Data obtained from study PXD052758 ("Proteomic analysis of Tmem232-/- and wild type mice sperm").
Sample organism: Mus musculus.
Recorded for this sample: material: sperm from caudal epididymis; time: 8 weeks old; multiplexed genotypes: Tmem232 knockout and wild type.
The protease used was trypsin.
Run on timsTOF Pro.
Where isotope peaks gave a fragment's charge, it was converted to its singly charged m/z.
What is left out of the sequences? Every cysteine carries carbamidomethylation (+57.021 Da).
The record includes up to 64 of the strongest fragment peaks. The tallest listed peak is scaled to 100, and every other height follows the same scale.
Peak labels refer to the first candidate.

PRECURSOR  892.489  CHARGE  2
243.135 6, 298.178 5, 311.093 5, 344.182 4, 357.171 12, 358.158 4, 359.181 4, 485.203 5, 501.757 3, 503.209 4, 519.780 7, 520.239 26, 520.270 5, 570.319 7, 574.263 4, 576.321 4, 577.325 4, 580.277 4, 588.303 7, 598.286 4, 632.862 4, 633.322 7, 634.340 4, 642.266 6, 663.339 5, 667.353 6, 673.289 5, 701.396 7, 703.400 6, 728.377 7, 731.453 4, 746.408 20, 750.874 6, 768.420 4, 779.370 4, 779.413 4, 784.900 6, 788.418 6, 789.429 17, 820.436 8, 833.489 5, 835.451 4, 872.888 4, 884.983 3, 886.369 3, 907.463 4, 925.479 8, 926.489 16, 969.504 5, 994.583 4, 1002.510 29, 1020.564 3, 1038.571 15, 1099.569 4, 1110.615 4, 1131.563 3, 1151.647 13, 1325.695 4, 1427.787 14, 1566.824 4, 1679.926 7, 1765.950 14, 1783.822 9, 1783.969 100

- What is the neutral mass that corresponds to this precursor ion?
  1782.963 Da, calculated as (m/z − 1.00728) × 2.

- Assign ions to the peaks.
  y(6): 701.396
y(7): 788.418
y(8): 925.479
y(9): 1038.571
y(9)++: 519.780
y(10): 1151.647
y(10)++: 576.321
y(11)++: 632.862
y(12): 1427.787
y(14)++: 835.451
b(3): 357.171
b(4): 520.239
b(5): 633.322
b(6): 746.408
b(11): 1325.695
b(11)++: 663.339
b(13): 1566.824
y(5)-NH3: 570.319
y(8)-H2O: 907.463
y(9)-H2O: 1020.564
b(4)-NH3: 503.209
precursor: 1783.969

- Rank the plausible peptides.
  - NLEYLLLHSNQLQAK (0.99)

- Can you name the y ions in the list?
  y6, y7, y8, y9, y10, y11, y12 and y14.

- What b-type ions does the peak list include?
  b3, b4, b5, b6, b11 and b13.